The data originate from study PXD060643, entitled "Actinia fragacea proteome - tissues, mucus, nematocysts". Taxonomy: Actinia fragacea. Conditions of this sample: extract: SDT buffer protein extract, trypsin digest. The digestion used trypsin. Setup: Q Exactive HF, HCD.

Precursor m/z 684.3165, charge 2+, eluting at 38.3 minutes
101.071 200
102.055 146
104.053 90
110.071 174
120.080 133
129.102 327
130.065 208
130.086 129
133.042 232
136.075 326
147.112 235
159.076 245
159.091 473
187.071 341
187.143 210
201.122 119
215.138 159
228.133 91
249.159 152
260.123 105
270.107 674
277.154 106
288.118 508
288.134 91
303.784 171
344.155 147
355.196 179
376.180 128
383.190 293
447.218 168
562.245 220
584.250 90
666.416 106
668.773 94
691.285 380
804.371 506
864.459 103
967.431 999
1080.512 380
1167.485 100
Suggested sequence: DATIYIEDANDK - 99%
Mods: none
Chemical formula: C58H90N14O24
Calculated monoisotopic mass: 1366.6252 Da
Error: -5.0 ppm
Explained intensity: 71%
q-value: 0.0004
Observed mass: 1366.618 Da
Residues the ladder does not order: D1-A2, N10-D11
Peak identities: imm E at 102.055, y1-H2O at 129.102, y1-NH3 at 130.086, imm Y at 136.075, y1 at 147.112, a2 at 159.076, b2 at 187.071, int(TI-CO) at 187.143, int(TI) at 215.138, int(IY-CO) at 249.159, a3 at 260.123, b3-H2O at 270.107, int(IY) at 277.154, b3 at 288.118, y3 at 376.180, b4-H2O at 383.190, y4 at 447.218, y5 at 562.245, y6 at 691.285, y7 at 804.371, y8 at 967.431, y9 at 1080.512